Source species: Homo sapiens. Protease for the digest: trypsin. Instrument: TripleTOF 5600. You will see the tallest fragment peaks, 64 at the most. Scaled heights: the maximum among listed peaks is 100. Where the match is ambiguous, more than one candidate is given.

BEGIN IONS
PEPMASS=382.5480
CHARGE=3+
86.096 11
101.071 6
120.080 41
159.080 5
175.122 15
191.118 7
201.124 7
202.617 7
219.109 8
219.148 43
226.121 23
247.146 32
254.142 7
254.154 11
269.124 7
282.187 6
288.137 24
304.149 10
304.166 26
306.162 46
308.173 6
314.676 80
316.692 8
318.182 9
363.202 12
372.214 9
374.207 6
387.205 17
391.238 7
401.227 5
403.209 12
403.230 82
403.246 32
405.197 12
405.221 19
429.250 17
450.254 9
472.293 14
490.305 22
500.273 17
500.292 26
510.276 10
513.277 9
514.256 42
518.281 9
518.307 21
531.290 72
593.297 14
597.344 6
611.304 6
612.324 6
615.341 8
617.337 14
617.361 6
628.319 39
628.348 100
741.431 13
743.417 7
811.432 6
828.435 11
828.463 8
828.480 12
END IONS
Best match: VFASLPQVER
Probability correct: 99%
Formula: C52H84N14O15
Theoretical neutral mass: 1144.6241 Da
Precursor mass error: -1.6 ppm
Intensity explained: 68%
Cleavages seen: 8 of 9
Taxon: Homo sapiens
Measured neutral mass: 1144.622 Da
Assigned peaks:
| m/z | ion |
|---|---|
| 628.348 | y5 |
| 403.230 | y3 |
| 314.676 | y5^2 |
| 531.290 | y4 |
| 306.162 | y5-NH3^2 |
| 219.148 | a2 |
| 514.256 | y4-NH3 |
| 120.080 | F immonium |
| 247.146 | b2 |
| 304.166 | y2 |
| 500.292 | b5-H2O |
| 226.121 | int. PQ |
| 490.305 | a5 |
| 518.307 | b5 |
| 405.221 | b4 |
| 387.205 | b4-H2O |
| 175.122 | y1 |
| 741.431 | y6 |
| 86.096 | L/I immonium |
| 513.277 | y4-H2O |
| 318.182 | b3 |
| 450.254 | y8^2 |
| 828.463 | y7 |
| 615.341 | b6 |
| 743.417 | b7 |
| 201.124 | int. SL |
| 811.432 | y7-NH3 |
| 101.071 | Q immonium |
| 597.344 | b6-H2O |